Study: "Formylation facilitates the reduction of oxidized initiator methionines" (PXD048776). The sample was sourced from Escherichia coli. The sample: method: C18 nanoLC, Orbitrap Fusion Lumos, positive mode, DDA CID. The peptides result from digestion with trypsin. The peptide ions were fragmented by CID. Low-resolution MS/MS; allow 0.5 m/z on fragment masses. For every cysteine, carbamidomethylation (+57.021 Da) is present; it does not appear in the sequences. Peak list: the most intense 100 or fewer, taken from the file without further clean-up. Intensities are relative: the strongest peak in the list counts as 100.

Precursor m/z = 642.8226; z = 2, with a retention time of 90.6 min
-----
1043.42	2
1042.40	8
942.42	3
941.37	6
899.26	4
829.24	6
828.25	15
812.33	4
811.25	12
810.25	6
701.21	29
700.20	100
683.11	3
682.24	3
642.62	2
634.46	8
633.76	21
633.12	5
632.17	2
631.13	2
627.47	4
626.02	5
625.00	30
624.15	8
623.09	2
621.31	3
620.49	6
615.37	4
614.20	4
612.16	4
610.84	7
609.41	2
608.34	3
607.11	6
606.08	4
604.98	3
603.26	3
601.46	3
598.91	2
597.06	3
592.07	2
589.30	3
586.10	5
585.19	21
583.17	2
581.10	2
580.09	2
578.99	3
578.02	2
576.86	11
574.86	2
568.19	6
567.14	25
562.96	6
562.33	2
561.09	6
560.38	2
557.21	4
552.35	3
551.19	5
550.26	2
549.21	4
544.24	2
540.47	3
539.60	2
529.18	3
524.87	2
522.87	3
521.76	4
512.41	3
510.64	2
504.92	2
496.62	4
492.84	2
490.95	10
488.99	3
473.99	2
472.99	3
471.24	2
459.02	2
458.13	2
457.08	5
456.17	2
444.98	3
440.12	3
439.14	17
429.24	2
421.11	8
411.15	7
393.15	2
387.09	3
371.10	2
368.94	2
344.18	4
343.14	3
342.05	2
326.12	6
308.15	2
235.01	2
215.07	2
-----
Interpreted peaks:
342.05: y2 +HW
456.17: y3 +N
603.26: y4 +F
700.20: y5 +P
828.25: y6 +Q
941.37: y7 +L
1042.40: y8 +T
457.08: b4
326.12: b3-H2O
439.14: b4-H2O
567.14: b5-H2O
215.07: a2
429.24: a4
585.19: b5 or y4-H2O
811.25: y6-NH3 or b7-H2O
633.76: precursor-H2O++
440.12: b4-H2O M+1
458.13: b4 M+1
701.21: y5 M+1
942.42: y7 M+1
1043.42: y8 M+1
Proposed sequence: ELTLQPFNHW
Match confidence: 99%
Mods: none
Elemental formula: C61H85N15O16
Precursor error: +0.6 ppm
Matched intensity: 48%
Bonds covered: 7 of 9
Protein match: ATP synthase subunit a (atpB, P0AB99)
Position in protein: 177-186
Taxon: Escherichia coli
Measured neutral mass: 1283.631 Da
Residues the ladder does not order: E1-L2, H9-W10